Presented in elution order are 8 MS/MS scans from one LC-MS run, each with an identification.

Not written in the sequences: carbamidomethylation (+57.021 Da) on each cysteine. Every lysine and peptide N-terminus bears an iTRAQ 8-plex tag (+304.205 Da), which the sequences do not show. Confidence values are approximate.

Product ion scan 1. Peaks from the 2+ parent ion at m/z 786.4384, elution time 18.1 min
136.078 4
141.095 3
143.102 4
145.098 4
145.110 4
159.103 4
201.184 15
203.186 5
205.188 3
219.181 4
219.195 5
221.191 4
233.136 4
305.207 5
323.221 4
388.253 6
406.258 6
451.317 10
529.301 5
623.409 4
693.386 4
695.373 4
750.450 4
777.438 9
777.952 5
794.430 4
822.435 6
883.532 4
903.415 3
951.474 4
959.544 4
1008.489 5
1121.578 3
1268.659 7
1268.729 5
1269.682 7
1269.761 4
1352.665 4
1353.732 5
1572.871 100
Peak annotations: 451.317 -> y1+, 406.258 -> b1+, 693.386 -> b3+, 822.435 -> b4+, 951.474 -> b5+, 1008.489 -> b6+, 1121.578 -> b7+, 794.430 -> a4+, 777.438 -> prec-H2O++
Top candidate: TTWEEGLK (almost certain)
Share of listed intensity explained: 17% | Neutral mass: 1570.862 Da | Residues whose order the peaks leave open: T2-W3

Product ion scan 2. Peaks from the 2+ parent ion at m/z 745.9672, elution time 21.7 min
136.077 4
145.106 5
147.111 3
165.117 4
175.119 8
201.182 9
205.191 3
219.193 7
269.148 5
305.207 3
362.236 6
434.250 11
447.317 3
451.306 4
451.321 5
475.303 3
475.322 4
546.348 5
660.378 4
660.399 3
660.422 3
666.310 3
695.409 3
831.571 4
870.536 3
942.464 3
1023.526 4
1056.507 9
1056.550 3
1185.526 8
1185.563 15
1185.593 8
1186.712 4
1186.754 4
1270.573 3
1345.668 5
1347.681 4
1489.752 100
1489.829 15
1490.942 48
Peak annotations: 451.321 -> y1+, 831.571 -> y5+, 362.236 -> b1+, 475.322 -> b2+, 546.348 -> b3+, 660.399 -> b4+, 870.536 -> b6+, 447.317 -> a2+
Top candidate: GIANPLGIK (highly likely)
Share of listed intensity explained: 9% | Neutral mass: 1489.920 Da | Residues whose order the peaks leave open: P5-L6, G7-I8

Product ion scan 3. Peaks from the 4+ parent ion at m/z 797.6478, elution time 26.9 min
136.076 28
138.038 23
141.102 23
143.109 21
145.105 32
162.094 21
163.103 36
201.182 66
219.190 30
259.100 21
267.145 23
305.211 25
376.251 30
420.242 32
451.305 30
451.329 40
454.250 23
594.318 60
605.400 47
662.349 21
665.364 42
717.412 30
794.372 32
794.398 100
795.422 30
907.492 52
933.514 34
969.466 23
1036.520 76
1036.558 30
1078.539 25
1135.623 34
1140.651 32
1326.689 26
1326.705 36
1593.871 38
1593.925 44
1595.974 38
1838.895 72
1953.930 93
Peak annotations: 605.400 -> y3+, 1140.651 -> y7+, 1326.705 -> y9+, 1838.895 -> y14+, 1953.930 -> y15+, 376.251 -> b1+, 594.318 -> b3+, 665.364 -> b4+, 794.398 -> b5+, 907.492 -> b6+, 1036.520 -> b7+, 305.211 -> intact tag
Top candidate: AM(ox)AAEIEVVDGPNDEGEMFTRPGK (highly likely)
Share of listed intensity explained: 44% | Neutral mass: 3186.562 Da | Residues whose order the peaks leave open: M2-A3, G11-E15, G16-E17, M18-R21, P22-K24

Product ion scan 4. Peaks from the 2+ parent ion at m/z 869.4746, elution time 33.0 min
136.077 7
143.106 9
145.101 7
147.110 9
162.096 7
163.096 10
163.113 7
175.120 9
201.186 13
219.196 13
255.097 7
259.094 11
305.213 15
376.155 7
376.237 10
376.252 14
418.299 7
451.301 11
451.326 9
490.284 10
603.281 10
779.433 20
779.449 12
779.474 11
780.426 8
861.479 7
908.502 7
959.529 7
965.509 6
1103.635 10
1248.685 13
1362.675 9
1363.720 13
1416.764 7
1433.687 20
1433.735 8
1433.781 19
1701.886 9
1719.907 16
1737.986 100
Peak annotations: 175.120 -> y1+, 779.433 -> y6+, 1362.675 -> y12+, 376.252 -> b1+, 490.284 -> b2+, 959.529 -> b7+, 1363.720 -> b10+, 1433.735 -> b11-NH3+, 136.077 -> immonium Y, 305.213 -> intact tag
Top candidate: ANSGPLDQYLSLR (highly likely)
Share of listed intensity explained: 23% | Neutral mass: 1736.935 Da | Residues whose order the peaks leave open: S3-D7, Q8-L10, S11-L12

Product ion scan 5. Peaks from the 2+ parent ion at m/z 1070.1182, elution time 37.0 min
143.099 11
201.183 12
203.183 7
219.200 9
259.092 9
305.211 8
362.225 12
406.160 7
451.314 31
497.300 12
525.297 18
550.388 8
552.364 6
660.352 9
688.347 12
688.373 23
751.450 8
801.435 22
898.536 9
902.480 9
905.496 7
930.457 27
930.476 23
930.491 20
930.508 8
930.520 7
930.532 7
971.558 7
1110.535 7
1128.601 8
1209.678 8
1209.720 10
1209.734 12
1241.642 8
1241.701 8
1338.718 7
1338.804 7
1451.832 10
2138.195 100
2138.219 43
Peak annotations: 451.314 -> y1+, 550.388 -> y2+, 751.450 -> y4+, 898.536 -> y5+, 1209.720 -> y8+, 1451.832 -> y10+, 525.297 -> b2+, 688.373 -> b3+, 801.435 -> b4+, 930.491 -> b5+, 1128.601 -> b7+, 497.300 -> a2+, 305.211 -> intact tag
Top candidate: GYYIEPTIFSNVK (almost certain)
Share of listed intensity explained: 33% | Neutral mass: 2138.222 Da | Residues whose order the peaks leave open: G1-Y2, P6-T7, S10-N11

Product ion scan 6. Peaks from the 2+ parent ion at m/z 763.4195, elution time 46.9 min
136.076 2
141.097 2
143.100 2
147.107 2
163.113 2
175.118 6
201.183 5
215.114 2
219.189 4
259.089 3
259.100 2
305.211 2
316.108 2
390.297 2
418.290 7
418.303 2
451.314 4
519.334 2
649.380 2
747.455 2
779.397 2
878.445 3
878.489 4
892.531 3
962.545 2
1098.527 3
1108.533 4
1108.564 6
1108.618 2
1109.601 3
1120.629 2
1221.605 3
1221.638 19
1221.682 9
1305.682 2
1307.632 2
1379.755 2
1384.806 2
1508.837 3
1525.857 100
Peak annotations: 175.118 -> y1+, 779.397 -> y6+, 878.489 -> y7+, 1108.564 -> y9+, 418.303 -> b1+, 747.455 -> b4+, 962.545 -> b6+, 390.297 -> a1+, 1525.857 -> prec+, 305.211 -> intact tag
Top candidate: LTEVSQLFER (highly likely)
Share of listed intensity explained: 56% | Protein: CSN8/PSMD8/EIF3K domain-containing protein (Ahy_B03g062131, A0A444ZT53) | Taxon: Arachis hypogaea | Neutral mass: 1524.824 Da | Residues whose order the peaks leave open: T2-E3, S5-Q6, L7-E9

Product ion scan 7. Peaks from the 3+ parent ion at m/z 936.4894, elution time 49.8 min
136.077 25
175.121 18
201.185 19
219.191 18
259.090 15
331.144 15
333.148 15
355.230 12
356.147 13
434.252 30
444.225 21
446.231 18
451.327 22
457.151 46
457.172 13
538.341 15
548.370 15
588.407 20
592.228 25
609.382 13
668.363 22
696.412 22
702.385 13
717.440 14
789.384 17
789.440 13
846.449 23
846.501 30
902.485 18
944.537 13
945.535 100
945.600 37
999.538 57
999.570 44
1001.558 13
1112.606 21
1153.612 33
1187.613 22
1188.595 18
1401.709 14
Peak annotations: 175.121 -> y1+, 702.385 -> y6+, 902.485 -> y8+, 999.538 -> y9+, 588.407 -> b3+, 717.440 -> b4+, 846.501 -> b5+, 1401.709 -> b10+, 136.077 -> immonium Y
Top candidate: LAVEEVPEDDYMLPLSEAEVVR (highly likely)
Share of listed intensity explained: 22% | Neutral mass: 2806.446 Da | Residues whose order the peaks leave open: L1-V3, V6-D10, Y11-L13, L15-S16, E17-V21

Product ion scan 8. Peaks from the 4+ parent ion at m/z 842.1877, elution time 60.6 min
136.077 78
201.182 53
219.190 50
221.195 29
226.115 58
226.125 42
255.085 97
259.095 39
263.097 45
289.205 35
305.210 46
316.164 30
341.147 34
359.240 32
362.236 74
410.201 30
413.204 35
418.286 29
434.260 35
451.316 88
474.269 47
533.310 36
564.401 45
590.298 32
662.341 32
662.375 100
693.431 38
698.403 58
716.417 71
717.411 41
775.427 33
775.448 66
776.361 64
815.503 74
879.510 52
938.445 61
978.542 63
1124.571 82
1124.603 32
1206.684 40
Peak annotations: 451.316 -> y1+, 564.401 -> y2+, 693.431 -> y3+, 879.510 -> y5+, 662.375 -> b3+, 775.448 -> b4+, 1124.571 -> b7+, 341.147 -> internal-DPQ, 413.204 -> internal-PTVD, 305.210 -> intact tag
Top candidate: IDEIFSDPQVFDFFANPTVDAELK (highly likely)
Share of listed intensity explained: 29% | Protein: ATP synthase delta chain (Ahy_B01g054294, A0A445ATN6) | Taxon: Arachis hypogaea | Neutral mass: 3364.722 Da | Residues whose order the peaks leave open: I1-E3, F5-D7, P8-V19, D20-A21

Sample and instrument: The sample derives from Arachis hypogaea. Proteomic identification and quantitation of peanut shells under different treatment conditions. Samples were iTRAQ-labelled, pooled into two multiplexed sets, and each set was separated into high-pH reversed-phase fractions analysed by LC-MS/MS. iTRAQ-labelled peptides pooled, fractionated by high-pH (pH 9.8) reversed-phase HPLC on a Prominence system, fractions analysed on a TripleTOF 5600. The sample: run type: fraction series; material: shell; extract: high-pH reversed-phase peptide fraction; itraq channels: mixed treatment conditions. The protein sample was treated with trypsin for digestion. Source instrument: TripleTOF 5600.